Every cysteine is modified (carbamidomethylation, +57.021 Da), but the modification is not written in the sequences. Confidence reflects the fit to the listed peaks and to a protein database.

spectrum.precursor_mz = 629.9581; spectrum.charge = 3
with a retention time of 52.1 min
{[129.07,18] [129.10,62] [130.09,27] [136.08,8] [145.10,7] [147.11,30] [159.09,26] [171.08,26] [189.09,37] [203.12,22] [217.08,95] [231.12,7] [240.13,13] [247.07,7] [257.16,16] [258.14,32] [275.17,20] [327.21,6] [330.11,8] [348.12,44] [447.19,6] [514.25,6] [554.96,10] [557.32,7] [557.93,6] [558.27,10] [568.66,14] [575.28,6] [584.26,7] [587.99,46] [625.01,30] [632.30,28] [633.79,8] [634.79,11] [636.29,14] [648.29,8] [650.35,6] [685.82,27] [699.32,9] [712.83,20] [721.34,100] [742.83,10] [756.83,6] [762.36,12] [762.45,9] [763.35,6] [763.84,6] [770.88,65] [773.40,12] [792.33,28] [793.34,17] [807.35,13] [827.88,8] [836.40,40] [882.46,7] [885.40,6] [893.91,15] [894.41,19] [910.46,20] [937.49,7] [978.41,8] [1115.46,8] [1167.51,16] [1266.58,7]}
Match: TDMVAVRHWCGGGGEQK
Est. probability: 99%
Mods: only the fixed ones
Theoretical neutral mass: 1886.8516 Da
Error: +0.5 ppm
Bond coverage: 13 of 16
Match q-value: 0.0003
Species: Trichoplusia ni
Neutral mass: 1886.852 Da
Cleavage: one end was not made by the enzyme
Stretches of unproven order: A5-V6
Identified fragments:
y1 147.11
y2 275.17
y6 575.28
y7 632.30
y8 792.33
y9 978.41
y10 1115.46
y11²⁺ 636.29
y13²⁺ 721.34
y14²⁺ 770.88
y14³⁺ 514.25
y15²⁺ 836.40
y15³⁺ 557.93
y16²⁺ 893.91
b2 217.08
b3 348.12
b4 447.19
b7 773.40
b8 910.46
b14²⁺ 742.83
b15²⁺ 807.35
y1-H2O 129.10
y1-NH3 130.09
y2-H2O 257.16
y2-NH3 258.14
y13-NH3²⁺ 712.83
y14-NH3²⁺ 762.36
y15-NH3²⁺ 827.88
y16-NH3²⁺ 885.40
b3-H2O 330.11
b11-H2O²⁺ 648.29
a2 189.09
a8 882.46
MV-CO internal 203.12
MV internal 231.12
DM internal 247.07
AVR internal 327.21
Imm-W 159.09
y16²⁺ M+1 894.41

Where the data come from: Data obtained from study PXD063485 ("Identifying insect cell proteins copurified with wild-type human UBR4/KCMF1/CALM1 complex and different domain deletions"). The sample was obtained from Trichoplusia ni. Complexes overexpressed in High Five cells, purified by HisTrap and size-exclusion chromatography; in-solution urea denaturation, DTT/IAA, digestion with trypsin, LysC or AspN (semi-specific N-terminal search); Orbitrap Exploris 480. Sample details: strain: High Five cells; material: purified recombinant human UBR4/KCMF1/CALM1 complex with copurified insect proteins; extract: HisTrap affinity and size-exclusion purification. Protein digestion was performed with trypsin. The instrument in this experiment was Orbitrap Exploris 480; ions were fragmented by HCD.